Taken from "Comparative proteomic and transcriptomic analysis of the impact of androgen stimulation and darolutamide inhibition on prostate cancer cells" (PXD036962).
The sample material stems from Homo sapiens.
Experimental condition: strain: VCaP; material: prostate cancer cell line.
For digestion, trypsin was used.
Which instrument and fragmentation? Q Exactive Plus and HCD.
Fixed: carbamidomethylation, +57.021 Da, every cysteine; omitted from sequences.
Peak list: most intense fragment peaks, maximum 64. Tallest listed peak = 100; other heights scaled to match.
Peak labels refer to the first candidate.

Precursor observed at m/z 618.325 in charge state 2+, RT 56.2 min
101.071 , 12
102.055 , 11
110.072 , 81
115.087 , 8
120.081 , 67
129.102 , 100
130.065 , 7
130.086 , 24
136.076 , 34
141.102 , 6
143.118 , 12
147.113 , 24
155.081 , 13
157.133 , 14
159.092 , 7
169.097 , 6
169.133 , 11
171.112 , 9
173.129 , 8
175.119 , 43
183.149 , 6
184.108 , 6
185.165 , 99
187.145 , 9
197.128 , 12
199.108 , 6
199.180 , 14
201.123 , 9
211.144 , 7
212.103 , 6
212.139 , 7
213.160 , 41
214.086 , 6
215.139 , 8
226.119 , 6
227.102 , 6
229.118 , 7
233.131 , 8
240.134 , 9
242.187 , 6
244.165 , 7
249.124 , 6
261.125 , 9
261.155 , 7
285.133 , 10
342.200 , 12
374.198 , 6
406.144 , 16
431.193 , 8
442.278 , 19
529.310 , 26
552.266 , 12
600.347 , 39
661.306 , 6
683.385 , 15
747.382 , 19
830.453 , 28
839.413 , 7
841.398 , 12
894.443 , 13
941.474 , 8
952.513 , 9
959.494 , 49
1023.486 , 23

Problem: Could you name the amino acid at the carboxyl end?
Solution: Residue: arginine (R).

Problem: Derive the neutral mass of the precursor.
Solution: 1234.635 Da [(m/z − 1.00728) × 2].

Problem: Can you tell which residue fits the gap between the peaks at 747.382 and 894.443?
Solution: The spacing comes out at 147.061. That corresponds to phenylalanine (F), residue mass 147.068.

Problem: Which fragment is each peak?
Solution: 185.17 a2, 120.08 imm. F, 959.49 y9-CH4SO, 175.12 y1, 213.16 b2, 600.35 y6, 830.45 y8-CH4SO, 529.31 y5, 1023.49 y9, 747.38 y7, 442.28 y4, 683.39 y7-CH4SO, 894.44 y8, 342.20 b3, 102.06 imm. E, 374.20 y7^2+

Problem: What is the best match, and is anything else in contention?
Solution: LVEFM[+15.9949]ASGPIR
ID confidence: high
Runners-up: none

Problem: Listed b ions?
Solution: b2 and b3.

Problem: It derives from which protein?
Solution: Nucleoside diphosphate kinase 6 (NME6, O75414), residues 72 to 82.